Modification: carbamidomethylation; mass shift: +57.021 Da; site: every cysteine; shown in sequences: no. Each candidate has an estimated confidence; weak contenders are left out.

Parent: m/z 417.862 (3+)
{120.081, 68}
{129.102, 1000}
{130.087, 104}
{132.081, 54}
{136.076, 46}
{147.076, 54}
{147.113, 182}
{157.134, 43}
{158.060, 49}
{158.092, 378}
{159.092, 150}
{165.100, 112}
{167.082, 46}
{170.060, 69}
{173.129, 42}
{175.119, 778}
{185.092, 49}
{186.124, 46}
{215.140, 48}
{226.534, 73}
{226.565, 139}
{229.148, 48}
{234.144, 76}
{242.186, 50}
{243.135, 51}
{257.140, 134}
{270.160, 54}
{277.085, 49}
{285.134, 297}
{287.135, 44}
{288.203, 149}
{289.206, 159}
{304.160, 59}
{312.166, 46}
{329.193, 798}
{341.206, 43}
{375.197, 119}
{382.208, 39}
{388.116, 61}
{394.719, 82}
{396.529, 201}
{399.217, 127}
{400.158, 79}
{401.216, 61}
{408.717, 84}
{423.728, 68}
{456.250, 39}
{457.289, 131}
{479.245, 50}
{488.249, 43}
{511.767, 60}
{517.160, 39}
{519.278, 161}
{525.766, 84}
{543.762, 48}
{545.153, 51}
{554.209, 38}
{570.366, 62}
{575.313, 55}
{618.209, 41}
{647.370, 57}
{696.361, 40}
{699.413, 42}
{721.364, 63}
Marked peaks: y1 +R at 175.119; y3 +PG at 329.193; y3^2 at 165.100; y4 +K at 457.289; y4^2 at 229.148; y6 +EL at 699.413; y7^2 +M(+15.99) at 423.728; y8^2 +E at 488.249; b2 +M(+15.99)E at 277.085; y1-17 at 158.092; y3-17 at 312.166; y6-18^2 at 341.206; y8-64^2 at 456.250; y8-18^2 at 479.245; y9-18^2 at 543.762; b3-18 at 388.116; b5-64 at 618.209; p-64^3 at 396.529
Proposed peptide: M(+15.99)EEM(+15.99)ELKPGR (confidence 99%)
PTMs: oxidation on M1 and oxidation on M4
Elemental formula: C50H86N14O19S2
Monoisotopic mass: 1250.5635 Da
Intensity explained: 39%
Cleavages seen: 6 of 9
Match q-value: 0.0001
Source protein: Polyamine aminopropyltransferase (speE, H9UE58)
Observed mass: 1250.564 Da

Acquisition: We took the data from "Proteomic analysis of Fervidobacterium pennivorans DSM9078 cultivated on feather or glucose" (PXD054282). The sample comes from Fervidobacterium pennivorans DSM 9078. Sample details: strain: DSM 9078; genome: CP003260. Protease used: trypsin. Instrument: Orbitrap Exploris 480.